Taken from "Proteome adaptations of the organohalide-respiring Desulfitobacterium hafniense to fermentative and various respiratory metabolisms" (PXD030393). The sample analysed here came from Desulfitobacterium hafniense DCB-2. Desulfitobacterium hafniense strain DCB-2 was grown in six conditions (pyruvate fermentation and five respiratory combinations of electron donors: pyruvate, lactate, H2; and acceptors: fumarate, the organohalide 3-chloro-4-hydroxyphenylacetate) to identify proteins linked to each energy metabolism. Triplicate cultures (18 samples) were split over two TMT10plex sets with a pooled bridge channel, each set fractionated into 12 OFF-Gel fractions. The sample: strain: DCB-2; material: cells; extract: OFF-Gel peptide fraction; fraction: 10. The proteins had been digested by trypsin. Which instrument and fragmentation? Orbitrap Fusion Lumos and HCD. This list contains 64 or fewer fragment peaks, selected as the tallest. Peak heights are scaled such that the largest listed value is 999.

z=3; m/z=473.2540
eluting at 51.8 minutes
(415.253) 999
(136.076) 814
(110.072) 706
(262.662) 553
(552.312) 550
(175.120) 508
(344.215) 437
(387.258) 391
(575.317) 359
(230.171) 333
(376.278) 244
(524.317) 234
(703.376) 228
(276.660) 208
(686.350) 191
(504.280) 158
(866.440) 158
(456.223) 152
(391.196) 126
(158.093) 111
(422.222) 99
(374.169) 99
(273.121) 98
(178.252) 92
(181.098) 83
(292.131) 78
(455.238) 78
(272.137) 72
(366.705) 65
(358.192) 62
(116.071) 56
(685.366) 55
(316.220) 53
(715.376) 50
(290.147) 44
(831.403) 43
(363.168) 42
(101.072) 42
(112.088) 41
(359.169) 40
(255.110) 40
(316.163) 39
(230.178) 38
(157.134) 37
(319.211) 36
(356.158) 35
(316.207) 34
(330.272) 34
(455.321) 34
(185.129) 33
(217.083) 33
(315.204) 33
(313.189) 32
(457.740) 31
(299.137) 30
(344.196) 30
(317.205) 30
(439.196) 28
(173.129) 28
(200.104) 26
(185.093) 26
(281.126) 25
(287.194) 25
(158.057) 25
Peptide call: (tmt)-NAHYQALTDR
Assignment confidence: 99%
Modified residues: a TMT 6/10/11-plex tag on the N-terminus; Formula: C58[13C]4H97N18[15N]O19; Precursor mass error: +6.3 ppm; Matched intensity: 79%; Bonds covered: 9 of 9; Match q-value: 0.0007; Measured neutral mass: 1416.740 Da
Annotated peaks:
| m/z | ion |
|---|---|
| 101.07 | immonium Q |
| 110.07 | immonium H |
| 112.09 | immonium R-NH3 |
| 136.08 | immonium Y |
| 157.13 | AL-CO internal |
| 158.09 | y1-NH3 |
| 175.12 | y1 |
| 185.13 | AL internal |
| 200.10 | QA internal |
| 217.08 | TD internal |
| 230.17 | cleaved tag |
| 272.14 | y2-H2O |
| 273.12 | y2-NH3 |
| 276.66 | b3++ |
| 290.15 | y2 |
| 292.13 | YQ internal |
| 313.19 | QAL internal |
| 316.22 | a1 |
| 344.22 | b1 |
| 358.19 | b4++ |
| 363.17 | YQA internal |
| 374.17 | y3-NH3 |
| 387.26 | a2 |
| 391.20 | y3 |
| 415.25 | b2 |
| 422.22 | b5++ |
| 457.74 | b6++ |
| 504.28 | y4 |
| 524.32 | a3 |
| 552.31 | b3 |
| 575.32 | y5 |
| 685.37 | y6-H2O |
| 686.35 | y6-NH3 |
| 703.38 | y6 |
| 715.38 | b4 |
| 866.44 | y7 |